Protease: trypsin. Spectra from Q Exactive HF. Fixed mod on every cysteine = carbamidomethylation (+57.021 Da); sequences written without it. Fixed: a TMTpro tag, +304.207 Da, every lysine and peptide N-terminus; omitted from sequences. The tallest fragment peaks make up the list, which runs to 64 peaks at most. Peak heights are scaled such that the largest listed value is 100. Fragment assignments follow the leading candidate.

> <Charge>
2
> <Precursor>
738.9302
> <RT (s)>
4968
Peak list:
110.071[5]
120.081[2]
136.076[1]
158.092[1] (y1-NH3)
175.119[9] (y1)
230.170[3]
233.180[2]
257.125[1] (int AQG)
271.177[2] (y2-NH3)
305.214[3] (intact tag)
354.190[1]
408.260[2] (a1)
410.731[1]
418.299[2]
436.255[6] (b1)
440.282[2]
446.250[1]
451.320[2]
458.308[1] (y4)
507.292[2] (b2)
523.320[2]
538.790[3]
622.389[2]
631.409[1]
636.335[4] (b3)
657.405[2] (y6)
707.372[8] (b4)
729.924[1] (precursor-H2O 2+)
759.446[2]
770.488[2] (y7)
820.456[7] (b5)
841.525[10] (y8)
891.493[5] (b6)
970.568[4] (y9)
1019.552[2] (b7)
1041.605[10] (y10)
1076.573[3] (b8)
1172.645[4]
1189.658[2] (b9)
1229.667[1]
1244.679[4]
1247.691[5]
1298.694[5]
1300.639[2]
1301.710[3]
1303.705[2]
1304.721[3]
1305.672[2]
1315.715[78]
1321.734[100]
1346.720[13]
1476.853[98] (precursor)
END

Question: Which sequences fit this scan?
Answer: MAEAIAQGLIR
Confidence: very high, 99%

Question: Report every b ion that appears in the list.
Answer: b1, b2, b3, b4, b5, b6, b7, b8 and b9.